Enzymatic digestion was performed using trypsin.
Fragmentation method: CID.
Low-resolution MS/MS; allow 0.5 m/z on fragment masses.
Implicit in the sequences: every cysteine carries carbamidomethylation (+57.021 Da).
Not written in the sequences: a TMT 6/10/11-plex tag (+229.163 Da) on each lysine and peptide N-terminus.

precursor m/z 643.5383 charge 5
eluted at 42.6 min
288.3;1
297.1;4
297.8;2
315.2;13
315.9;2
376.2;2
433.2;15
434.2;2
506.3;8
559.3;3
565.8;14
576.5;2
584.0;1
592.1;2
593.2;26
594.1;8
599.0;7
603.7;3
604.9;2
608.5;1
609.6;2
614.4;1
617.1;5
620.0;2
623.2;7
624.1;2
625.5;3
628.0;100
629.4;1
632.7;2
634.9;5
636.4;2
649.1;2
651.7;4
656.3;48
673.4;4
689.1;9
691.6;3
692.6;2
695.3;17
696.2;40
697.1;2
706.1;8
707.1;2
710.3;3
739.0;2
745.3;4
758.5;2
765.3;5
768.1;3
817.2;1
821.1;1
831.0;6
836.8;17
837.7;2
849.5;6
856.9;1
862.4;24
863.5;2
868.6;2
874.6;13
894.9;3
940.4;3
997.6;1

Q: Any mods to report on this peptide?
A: None to report.

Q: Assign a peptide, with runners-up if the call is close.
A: RQDTASLEDRDKPYVCDICGK, high

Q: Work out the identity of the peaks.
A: 593.2 = y3+ | 862.4 = y18+++ | 836.8 = b17+++ | 695.3 = y13+++ | 433.2 = y2+ | 565.8 = b8++ | 315.2 = b3++ | 874.6 = b18+++ | 594.1 = y3+ M+1 | 506.3 = b11+++ | 623.2 = b9++ | 849.5 = y10++ | 297.1 = y3++ | 434.2 = y2+ M+1

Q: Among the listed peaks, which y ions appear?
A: y2, y3, y10, y13 and y18.

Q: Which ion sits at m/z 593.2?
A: The peak at m/z 593.2 comes from y3+, that is, the last 3 residues (CGK), charge 1+.